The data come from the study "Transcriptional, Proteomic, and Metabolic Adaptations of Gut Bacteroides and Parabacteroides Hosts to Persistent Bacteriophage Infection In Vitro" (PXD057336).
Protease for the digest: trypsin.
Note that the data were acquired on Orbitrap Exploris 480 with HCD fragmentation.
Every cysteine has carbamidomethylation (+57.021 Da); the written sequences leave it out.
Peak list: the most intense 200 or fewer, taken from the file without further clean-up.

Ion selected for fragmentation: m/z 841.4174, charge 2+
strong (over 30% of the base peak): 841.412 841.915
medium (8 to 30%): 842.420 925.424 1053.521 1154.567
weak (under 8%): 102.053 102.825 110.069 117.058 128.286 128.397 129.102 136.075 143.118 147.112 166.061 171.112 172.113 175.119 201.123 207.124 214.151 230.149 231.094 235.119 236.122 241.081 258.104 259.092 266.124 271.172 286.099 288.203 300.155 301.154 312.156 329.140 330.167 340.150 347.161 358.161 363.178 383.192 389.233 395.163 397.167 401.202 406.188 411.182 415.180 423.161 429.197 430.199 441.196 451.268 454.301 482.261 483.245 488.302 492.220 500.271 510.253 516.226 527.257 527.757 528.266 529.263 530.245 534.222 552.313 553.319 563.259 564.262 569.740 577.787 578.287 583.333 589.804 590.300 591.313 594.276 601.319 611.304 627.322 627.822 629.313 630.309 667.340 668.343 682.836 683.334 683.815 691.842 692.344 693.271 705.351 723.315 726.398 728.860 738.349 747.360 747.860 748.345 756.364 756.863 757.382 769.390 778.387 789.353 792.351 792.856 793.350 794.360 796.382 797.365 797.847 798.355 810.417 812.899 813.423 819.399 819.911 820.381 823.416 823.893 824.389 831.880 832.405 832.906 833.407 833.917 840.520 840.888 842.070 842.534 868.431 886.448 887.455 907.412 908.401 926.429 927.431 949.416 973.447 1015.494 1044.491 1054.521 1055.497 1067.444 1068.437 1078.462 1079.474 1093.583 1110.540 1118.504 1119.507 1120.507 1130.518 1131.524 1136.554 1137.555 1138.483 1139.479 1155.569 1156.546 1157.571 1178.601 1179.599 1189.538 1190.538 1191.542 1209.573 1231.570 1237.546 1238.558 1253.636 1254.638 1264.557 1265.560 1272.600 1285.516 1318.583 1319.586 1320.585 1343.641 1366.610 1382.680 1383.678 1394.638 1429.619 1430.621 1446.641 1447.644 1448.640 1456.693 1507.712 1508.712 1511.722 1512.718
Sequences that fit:
1. GLEEVTKEEDTYLR | long shot, 35%
2. GIEEVTKEEDTYLR | long shot, 30%
3. GIEEVTKEEDTYIR | long shot, 30%
Leucine and isoleucine cannot be told apart here.
Observed mass: 1680.820 Da
Interpreted peaks for the first candidate: {"175.119": "y1", "288.203": "y2", "451.268": "y3", "552.313": "y4", "667.340": "y5", "796.382": "y6", "925.424": "y7", "1053.521": "y8", "1154.567": "y9", "577.787": "y9++", "1253.636": "y10", "627.322": "y10++", "1382.680": "y11", "691.842": "y11++", "1511.722": "y12", "756.364": "y12++", "812.899": "y13++", "171.112": "b2", "300.155": "b3", "429.197": "b4", "528.266": "b5", "629.313": "b6", "886.448": "b8", "1015.494": "b9", "1130.518": "b10", "1231.570": "b11", "1394.638": "b12", "1507.712": "b13", "907.412": "y7-H2O", "908.401": "y7-NH3", "1136.554": "y9-H2O", "682.836": "y11-H2O++", "747.360": "y12-H2O++", "510.253": "b5-H2O", "611.304": "b6-H2O", "868.431": "b8-H2O", "143.118": "a2", "401.202": "a4", "500.271": "a5", "601.319": "a6", "832.405": "parent-H2O++", "841.412": "parent++", "201.123": "int VT", "230.149": "int TK", "241.081": "int EE-H2O", "259.092": "int EE", "312.156": "int EVT-H2O", "330.167": "int EVT", "340.150": "int EEV-H2O", "358.161": "int EEV", "136.075": "immonium Y", "430.199": "b4 iso1", "553.319": "y4 iso1", "578.287": "y9++ iso1", "627.822": "y10++ iso1", "668.343": "y5 iso1", "683.334": "y11-H2O++ iso1", "692.344": "y11++ iso1", "747.860": "y12-H2O++ iso1", "756.863": "y12++ iso1", "832.906": "parent-H2O++ iso1", "833.407": "parent-H2O++ iso2", "841.915": "parent++ iso1", "842.420": "parent++ iso2", "887.455": "b8 iso1", "926.429": "y7 iso1", "927.431": "y7 iso2", "1054.521": "y8 iso1", "1131.524": "b10 iso1", "1137.555": "y9-H2O iso1", "1155.569": "y9 iso1", "1254.638": "y10 iso1", "1383.678": "y11 iso1", "1508.712": "b13 iso1", "1512.718": "y12 iso1"}